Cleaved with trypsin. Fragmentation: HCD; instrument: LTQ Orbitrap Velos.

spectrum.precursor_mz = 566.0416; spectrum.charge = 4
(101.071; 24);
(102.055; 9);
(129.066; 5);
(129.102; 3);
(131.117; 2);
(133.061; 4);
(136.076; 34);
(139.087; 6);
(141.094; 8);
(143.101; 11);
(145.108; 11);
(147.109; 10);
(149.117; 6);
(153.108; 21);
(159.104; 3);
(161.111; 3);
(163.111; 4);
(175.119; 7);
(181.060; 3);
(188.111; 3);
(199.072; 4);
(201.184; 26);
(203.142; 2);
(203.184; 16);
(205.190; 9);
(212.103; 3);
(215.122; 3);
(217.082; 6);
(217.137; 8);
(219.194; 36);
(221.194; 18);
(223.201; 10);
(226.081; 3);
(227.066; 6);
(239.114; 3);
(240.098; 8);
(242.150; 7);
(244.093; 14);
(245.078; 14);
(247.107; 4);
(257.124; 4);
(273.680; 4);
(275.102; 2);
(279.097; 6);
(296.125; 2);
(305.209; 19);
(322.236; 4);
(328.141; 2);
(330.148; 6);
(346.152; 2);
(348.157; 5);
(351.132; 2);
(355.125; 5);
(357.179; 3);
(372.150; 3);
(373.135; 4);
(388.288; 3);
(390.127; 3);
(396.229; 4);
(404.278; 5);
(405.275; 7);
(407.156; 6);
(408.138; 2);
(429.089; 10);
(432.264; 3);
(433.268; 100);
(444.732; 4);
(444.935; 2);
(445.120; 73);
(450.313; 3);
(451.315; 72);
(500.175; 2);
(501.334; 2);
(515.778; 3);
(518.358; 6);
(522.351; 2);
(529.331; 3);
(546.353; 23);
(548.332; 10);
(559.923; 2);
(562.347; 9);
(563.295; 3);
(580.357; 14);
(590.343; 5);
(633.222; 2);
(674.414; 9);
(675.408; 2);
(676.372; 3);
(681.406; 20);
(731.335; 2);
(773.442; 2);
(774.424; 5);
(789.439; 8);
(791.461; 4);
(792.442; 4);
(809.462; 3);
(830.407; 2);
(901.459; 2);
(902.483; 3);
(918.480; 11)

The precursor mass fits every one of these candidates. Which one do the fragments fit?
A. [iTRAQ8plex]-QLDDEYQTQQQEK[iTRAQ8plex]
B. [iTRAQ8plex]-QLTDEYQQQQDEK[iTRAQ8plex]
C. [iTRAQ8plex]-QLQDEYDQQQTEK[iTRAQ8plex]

[iTRAQ8plex]-QLQDEYDQQQTEK[iTRAQ8plex], candidate C.

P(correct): 0.99
Peak identities: {"y1": 451.32, "y2": 580.36, "y3": 681.41, "y4": 809.46, "b1": 433.27, "b2": 546.35, "b3": 674.41, "b4": 789.44, "b5": 918.48, "y2-18": 562.35, "y4-18": 791.46, "y4-17": 792.44, "y4-18(2+)": 396.23, "b2-17": 529.33, "b5-17": 901.46, "a1": 405.28, "a2": 518.36, "internal QDE-18": 355.13, "internal LQD": 357.18, "internal DQQ": 372.15, "internal QDE": 373.14, "internal DEY-18": 390.13, "internal YDQ": 407.16, "internal DEY": 408.14, "imm. Q": 101.07, "imm. E": 102.06, "imm. Y": 136.08, "cleaved tag": 305.21, "b3 isotope": 675.41}